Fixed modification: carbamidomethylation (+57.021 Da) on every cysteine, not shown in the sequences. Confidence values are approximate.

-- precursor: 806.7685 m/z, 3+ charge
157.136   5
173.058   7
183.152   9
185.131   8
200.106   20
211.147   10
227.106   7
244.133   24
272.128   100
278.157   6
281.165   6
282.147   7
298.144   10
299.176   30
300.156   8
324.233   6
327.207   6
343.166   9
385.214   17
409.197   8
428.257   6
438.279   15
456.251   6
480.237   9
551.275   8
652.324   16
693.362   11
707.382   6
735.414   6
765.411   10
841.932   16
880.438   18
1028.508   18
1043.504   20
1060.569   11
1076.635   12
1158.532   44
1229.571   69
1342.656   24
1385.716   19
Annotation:
200.11	b2
281.17	b3-H2O
282.15	b3-NH3
298.14	internal PEA
299.18	b3
324.23	internal PLL
438.28	internal PLLN
693.36	y13 2+
707.38	y20 3+
841.93	y16 2+
1028.51	y10
1060.57	y20 2+
1385.72	y13
Candidates:
* QAVPLLNPEAPFIGTGMEHVAAR | 60%
Neutral mass: 2417.284 Da
Looks chimeric with: DGVIADYDITAAMMK (2+, m/z 807.39): b2 173.06, b3 272.13, y2 278.16, b4 385.21, y3 409.20, b5 456.25, y4 480.24, y5 551.28, y6 652.32, y7 765.41, y8 880.44, y9 1043.50, y10 1158.53, y11 1229.57, y12 1342.66

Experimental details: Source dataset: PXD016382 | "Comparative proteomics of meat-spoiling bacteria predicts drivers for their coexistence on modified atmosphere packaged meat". Protein cleavage by trypsin. Fragment spectra were generated by HCD and measured on Q Exactive HF-X.